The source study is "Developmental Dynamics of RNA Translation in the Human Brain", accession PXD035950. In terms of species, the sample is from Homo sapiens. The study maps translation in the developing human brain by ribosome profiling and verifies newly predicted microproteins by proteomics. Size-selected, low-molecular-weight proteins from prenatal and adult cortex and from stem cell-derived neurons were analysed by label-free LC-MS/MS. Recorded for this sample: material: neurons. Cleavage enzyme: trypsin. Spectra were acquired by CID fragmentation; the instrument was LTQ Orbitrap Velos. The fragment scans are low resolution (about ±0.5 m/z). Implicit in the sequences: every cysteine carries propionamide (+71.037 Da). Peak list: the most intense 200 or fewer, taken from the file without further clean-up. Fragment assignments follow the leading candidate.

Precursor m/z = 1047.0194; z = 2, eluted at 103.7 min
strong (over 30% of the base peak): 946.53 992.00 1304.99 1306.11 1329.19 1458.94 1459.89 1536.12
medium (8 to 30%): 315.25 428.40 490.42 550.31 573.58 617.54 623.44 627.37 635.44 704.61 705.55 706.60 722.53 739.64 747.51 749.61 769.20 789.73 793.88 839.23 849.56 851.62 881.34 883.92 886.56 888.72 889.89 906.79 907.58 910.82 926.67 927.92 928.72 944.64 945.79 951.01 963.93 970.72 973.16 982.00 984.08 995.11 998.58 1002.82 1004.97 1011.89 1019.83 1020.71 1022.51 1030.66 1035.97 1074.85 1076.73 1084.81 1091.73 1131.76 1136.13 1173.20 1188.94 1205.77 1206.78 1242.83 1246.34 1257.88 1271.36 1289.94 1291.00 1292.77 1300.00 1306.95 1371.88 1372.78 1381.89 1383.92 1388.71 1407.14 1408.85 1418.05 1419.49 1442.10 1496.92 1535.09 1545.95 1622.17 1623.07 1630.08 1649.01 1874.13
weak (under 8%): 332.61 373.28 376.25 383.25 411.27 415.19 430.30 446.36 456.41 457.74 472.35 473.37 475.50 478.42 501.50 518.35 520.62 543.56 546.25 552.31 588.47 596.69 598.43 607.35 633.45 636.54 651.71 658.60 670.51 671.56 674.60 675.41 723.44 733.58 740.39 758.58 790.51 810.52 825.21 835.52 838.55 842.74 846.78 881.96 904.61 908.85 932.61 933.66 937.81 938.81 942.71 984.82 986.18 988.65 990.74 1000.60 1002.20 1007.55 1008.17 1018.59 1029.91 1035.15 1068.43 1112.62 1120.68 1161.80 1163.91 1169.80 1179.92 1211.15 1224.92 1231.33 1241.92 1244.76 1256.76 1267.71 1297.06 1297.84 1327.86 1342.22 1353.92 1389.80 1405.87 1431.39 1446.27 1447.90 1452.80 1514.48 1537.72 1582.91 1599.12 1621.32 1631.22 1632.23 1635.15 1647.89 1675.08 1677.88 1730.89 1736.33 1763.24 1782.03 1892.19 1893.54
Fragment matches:
y3+ +EAL 332.61
y4+ +N 446.36
y7+ +TEI 789.73
y8+ +V 888.72
y10+ +GE 1074.85
y11+ +S 1161.80
y13+ +PL 1371.88
y14+ +S 1458.94
y15+ +Y 1622.17
b5+ 472.35
b6+ +Y 635.44
b7+ +S 722.53
b9+ +PL 932.61
b10+ +S 1019.83
b11+ +G 1076.73
b12+ +E 1205.77
b13+ +V 1304.99
b14+ +T 1405.87
b15+ +E 1535.09
b16+ +I 1647.89
y4-H2O+ 428.40
y12-NH3+ 1257.88
y13-H2O+ 1353.92
b6-H2O+ 617.54
b7-H2O+ 704.61
b16-H2O+ 1630.08
b18-NH3+ 1874.13
a9+ 904.61
b6+ 13C 636.54
b10+ 13C 1020.71
y13+ 13C 1372.78
b16-H2O+ 13C 1631.22
Sequence: AASELYSPLSGEVTEINEAL
Confidence in the match: likely
Neutral mass: 2092.024 Da